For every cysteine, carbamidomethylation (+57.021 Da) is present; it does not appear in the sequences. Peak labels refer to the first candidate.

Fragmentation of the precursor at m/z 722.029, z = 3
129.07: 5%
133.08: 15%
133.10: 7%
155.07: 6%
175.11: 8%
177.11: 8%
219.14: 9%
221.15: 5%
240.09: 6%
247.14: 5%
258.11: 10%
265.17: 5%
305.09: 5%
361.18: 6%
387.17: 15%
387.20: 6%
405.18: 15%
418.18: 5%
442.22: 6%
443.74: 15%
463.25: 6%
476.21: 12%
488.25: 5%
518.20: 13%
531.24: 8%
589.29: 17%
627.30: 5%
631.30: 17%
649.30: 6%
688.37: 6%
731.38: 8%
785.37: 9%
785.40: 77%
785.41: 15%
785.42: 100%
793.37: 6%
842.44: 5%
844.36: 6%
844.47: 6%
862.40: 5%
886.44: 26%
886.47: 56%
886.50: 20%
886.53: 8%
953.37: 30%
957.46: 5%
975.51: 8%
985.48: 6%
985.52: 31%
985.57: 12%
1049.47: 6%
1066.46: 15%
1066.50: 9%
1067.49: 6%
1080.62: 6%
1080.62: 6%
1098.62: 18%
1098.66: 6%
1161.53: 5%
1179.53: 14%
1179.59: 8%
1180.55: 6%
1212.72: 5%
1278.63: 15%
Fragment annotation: y3 = 361.18 | y4 = 476.21 | y5 = 589.29 | y6 = 688.37 | y7 = 785.42 | y8 = 886.47 | y8++ = 443.74 | y9 = 985.52 | y10 = 1098.62 | b2 = 258.11 | b3 = 405.18 | b5 = 649.30 | b7 = 793.37 | b8 = 953.37 | b9 = 1066.46 | b10 = 1179.53 | b11 = 1278.63 | y10-H2O = 1080.62 | b2-H2O = 240.09 | b3-H2O = 387.17 | b4-H2O = 518.20 | b5-H2O = 631.30 | b9-NH3 = 1049.47 | b10-H2O = 1161.53 | int(GSC) = 305.09 | int(LGSC) = 418.18
Peptide: EQFMLGSCILVTPVLDEGR (confidence 0.99)
Modifications: only the fixed ones | Calculated mass: 2163.0704 Da | Share of listed intensity explained: 55% | Bond coverage: 13 of 18 | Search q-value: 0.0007

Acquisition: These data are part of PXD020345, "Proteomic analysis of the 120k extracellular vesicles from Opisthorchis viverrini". Sample origin: Opisthorchis viverrini. The study characterises the proteome of purified 120k extracellular vesicles secreted by adult Opisthorchis viverrini liver flukes. The vesicles were split by sequential extraction into surface peptides released by trypsin shaving, intravesicular cargo proteins and membrane proteins. Cargo and membrane proteins were each run on a gel and cut into five slices. Protease used: trypsin. The mass spectrometer was TripleTOF 6600.